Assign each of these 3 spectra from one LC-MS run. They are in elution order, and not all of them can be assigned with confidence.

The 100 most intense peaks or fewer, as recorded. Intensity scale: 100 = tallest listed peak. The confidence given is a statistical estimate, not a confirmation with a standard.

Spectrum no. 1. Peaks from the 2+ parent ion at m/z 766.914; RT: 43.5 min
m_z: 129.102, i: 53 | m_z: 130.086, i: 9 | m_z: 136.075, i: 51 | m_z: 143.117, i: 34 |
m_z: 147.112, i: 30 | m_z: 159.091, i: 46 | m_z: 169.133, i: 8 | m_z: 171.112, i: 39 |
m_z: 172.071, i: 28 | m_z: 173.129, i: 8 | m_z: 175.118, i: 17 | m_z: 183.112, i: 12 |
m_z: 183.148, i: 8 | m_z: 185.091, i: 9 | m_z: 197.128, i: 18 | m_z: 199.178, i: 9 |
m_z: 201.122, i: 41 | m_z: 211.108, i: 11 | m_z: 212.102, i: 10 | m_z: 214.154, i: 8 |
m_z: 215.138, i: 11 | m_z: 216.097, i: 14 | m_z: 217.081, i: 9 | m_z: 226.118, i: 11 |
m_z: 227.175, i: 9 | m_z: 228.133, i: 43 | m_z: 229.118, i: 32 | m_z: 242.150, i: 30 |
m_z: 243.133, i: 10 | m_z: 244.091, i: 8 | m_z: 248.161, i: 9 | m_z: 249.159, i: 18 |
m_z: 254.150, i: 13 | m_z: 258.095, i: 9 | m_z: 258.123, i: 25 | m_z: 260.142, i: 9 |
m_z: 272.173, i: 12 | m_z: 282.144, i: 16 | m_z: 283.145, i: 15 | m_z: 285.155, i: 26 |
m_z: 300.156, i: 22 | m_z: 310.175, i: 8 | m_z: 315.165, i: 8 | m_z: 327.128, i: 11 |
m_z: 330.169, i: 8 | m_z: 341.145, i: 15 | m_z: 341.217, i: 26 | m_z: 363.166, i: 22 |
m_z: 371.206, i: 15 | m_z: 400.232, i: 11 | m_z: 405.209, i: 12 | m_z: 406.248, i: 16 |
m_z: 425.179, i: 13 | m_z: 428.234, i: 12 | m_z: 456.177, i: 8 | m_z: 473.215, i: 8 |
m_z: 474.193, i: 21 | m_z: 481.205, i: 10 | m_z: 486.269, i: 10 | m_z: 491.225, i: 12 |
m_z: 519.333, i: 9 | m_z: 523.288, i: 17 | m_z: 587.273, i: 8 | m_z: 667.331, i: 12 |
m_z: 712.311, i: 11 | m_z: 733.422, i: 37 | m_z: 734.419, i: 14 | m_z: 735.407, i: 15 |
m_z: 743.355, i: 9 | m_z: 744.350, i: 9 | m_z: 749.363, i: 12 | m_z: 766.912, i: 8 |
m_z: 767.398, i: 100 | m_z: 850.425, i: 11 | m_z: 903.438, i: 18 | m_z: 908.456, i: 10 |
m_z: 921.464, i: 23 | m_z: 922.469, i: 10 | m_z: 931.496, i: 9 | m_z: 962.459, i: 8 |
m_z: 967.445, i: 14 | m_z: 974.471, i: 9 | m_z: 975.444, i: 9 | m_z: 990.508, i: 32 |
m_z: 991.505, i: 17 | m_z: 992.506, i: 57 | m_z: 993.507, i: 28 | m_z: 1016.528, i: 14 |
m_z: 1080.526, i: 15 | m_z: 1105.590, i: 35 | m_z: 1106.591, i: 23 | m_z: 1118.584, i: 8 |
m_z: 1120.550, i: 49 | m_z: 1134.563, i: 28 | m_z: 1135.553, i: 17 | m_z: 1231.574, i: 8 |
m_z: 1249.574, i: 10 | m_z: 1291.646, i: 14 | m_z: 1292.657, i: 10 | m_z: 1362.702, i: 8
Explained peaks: none
First choice: not identified

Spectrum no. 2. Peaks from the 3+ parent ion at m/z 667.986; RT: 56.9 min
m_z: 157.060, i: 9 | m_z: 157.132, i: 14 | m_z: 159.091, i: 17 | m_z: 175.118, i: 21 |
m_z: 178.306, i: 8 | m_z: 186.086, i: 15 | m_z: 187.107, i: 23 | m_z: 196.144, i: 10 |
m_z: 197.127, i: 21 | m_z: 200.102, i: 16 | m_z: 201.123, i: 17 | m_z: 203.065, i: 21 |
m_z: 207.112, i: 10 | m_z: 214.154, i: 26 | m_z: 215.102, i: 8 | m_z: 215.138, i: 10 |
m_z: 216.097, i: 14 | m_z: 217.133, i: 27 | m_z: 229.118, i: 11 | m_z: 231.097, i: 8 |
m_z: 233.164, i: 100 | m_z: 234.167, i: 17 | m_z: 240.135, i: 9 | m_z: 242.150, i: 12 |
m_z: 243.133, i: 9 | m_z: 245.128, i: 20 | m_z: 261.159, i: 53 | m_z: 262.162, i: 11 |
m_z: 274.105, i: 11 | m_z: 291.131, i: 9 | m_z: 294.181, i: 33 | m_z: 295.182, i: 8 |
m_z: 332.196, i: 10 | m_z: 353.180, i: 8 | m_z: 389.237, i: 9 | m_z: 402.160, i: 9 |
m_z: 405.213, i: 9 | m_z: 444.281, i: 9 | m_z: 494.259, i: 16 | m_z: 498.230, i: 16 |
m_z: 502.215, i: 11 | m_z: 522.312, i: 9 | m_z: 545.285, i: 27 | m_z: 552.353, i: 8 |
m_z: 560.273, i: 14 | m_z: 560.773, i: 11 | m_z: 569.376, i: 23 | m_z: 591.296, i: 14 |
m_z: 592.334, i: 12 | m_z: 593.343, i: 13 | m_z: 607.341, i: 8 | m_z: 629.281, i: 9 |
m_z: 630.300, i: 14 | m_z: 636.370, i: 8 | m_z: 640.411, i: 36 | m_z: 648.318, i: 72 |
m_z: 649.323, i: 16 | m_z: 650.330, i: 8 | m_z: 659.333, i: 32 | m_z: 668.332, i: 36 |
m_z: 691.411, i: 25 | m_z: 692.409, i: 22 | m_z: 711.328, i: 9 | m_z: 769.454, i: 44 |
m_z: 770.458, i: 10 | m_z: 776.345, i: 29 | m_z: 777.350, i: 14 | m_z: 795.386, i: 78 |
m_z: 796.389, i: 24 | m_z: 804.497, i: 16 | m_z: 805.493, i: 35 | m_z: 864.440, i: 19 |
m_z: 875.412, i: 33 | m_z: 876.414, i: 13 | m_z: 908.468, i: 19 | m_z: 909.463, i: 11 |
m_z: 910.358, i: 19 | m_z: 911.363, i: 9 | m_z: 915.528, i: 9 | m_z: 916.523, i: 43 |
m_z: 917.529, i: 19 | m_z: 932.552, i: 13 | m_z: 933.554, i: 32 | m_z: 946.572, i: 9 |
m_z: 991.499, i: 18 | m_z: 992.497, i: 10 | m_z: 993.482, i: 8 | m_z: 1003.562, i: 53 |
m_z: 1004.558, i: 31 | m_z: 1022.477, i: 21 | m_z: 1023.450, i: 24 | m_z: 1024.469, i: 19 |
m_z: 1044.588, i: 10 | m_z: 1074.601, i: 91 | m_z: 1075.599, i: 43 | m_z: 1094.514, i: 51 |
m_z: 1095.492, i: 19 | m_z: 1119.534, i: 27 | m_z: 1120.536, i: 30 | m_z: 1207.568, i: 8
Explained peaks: 159.091: imm. W, 332.196: internal ALF, 389.237: y3, 405.213: internal LFGS, 591.296: y5, 630.300: y6-H2O, 648.318: y6, 649.323: y6 iso1, 650.330: y6 iso2, 795.386: y7, 796.389: y7 iso1, 908.468: y8, 910.358: b7, 911.363: b7 iso1, 1023.450: b8, 1207.568: b10
First choice: YDWKDSN[Deamidated]LALFGSDLEK 0.50; or YDWKDSN[Deamidated]LALFGSDIEK 0.50

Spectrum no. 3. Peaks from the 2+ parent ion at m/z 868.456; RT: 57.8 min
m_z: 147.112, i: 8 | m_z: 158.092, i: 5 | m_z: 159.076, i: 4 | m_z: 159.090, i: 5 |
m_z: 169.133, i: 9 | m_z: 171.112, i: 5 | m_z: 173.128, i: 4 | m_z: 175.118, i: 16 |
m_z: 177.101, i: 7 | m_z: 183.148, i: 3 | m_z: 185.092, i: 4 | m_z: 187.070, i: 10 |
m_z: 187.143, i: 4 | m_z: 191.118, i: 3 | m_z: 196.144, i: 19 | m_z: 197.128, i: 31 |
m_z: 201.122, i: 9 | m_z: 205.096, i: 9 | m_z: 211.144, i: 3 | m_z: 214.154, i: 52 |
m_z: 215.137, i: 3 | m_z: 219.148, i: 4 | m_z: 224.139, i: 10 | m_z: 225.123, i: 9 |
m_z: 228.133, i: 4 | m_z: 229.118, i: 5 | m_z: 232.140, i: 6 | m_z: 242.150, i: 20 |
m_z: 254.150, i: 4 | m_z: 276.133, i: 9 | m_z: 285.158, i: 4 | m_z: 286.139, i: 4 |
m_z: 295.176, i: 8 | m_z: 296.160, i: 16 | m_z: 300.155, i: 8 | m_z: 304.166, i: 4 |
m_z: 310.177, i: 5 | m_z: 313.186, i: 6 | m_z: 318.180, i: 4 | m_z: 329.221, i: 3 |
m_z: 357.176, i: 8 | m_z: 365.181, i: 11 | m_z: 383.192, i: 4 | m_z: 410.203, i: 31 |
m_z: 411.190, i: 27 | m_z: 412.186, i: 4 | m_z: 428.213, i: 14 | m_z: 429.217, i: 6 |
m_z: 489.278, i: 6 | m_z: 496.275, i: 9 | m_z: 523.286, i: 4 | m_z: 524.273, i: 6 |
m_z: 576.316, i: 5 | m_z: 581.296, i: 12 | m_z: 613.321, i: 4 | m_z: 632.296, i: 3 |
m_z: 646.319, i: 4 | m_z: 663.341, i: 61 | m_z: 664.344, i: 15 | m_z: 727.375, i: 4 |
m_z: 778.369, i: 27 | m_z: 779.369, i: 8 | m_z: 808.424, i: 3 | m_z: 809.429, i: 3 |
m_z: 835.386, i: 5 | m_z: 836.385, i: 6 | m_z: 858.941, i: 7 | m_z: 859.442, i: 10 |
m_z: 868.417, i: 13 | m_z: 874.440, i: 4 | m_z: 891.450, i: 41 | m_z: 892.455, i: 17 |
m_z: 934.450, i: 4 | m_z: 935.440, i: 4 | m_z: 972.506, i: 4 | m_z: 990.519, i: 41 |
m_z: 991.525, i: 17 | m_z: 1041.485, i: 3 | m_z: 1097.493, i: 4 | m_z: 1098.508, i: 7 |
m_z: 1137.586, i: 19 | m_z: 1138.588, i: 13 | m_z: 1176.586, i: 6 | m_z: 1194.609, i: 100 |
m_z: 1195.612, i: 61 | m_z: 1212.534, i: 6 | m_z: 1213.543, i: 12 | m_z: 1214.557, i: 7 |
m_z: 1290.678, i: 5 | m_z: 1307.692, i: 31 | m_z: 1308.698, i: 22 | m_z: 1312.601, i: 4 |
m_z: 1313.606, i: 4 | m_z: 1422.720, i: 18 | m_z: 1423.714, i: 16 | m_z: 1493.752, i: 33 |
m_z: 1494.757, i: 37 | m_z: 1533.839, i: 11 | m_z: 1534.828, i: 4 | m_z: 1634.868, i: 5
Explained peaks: 158.092: y1-NH3, 171.112: internal VA, 173.128: internal SI-CO, 175.118: y1, 201.122: internal SI, 229.118: internal ID, 232.140: y2, 286.139: internal DVA, 295.176: b3-H2O, 296.160: b3-NH3, 313.186: b3, 318.180: internal VAF, 410.203: b4-H2O, 411.190: b4-NH3, 428.213: b4, 429.217: b4 iso1, 489.278: y5, 581.296: b6-NH3, 646.319: y7-NH3, 663.341: y7, 664.344: y7 iso1, 727.375: b7-H2O, 778.369: y8, 779.369: y8 iso1, 858.941: p-H2O++, 859.442: p-NH3++, 891.450: y9, 892.455: y9 iso1, 972.506: y10-H2O, 990.519: y10, 991.525: y10 iso1, 1137.586: y11, 1138.588: y11 iso1, 1307.692: y13, 1308.698: y13 iso1, 1422.720: y14, 1423.714: y14 iso1
First choice: NVVDVAFVIDSSGSIGR as its M+1 isotope 0.99
Modified residues: none; Bonds covered: 10 of 16; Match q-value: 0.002; Residues the ladder does not order: N1-V3, V5-A6, G13-I15

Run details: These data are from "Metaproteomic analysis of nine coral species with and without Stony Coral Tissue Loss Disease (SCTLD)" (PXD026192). Sample details: organism: Dichocoenia stokesii; material: coral nubbin (tissue with skeleton). Cleaved with trypsin. Instrument used: Orbitrap Fusion Lumos.